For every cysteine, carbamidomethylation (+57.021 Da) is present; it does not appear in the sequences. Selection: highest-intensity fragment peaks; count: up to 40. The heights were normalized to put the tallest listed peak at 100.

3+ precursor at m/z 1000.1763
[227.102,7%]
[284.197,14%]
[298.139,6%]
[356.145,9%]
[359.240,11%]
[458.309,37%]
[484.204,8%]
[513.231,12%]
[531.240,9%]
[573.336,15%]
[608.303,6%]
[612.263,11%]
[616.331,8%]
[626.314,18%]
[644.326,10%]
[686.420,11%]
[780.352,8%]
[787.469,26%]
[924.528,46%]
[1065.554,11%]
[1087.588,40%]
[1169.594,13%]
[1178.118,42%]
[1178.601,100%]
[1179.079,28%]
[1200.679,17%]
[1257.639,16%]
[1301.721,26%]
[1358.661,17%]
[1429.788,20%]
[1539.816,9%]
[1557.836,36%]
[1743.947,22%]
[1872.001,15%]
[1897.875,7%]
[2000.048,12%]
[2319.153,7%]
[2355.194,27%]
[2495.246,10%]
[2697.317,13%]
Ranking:
#1 GILSDGTPEEQQSVQQTLYHTIDVALR 99%
Modified residues: none
Formula: C129H208N36O46
Precursor error: +0.9 ppm
Observed mass: 2997.507 Da
Order not fixed by the main ion series: G1-L3, S4-T7, P8-E10, S13-V14, A25-R27
Assigned peaks:
ion	m/z
int. PE	227.102
b3	284.197
int. PEE	356.145
y3	359.240
y4	458.309
int. PEEQ	484.204
y5	573.336
int. PEEQQ	612.263
a7	616.331
b7-H2O	626.314
b7	644.326
y6	686.420
y7	787.469
y8	924.528
y9	1087.588
y20-NH3²⁺	1169.594
y10	1200.679
y11	1301.721
y12	1429.788
y13-H2O	1539.816
y13	1557.836
y15	1743.947
y16	1872.001
y17	2000.048
y20	2355.194
y22-H2O	2495.246
y24-H2O	2697.317

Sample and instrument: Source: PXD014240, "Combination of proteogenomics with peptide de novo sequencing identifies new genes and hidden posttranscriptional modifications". Sample species: Sordaria macrospora. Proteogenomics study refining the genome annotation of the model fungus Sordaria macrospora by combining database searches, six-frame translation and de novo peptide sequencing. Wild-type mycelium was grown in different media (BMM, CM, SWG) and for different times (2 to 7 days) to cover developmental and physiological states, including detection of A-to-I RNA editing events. Recorded for this sample: strain: R19027 (wild type); genotype: wild type; genome: PRJNA391581; material: mycelium; time: 7 days; medium: BMM liquid medium; method: trypsin digestion, pH 8. enzyme=trypsin.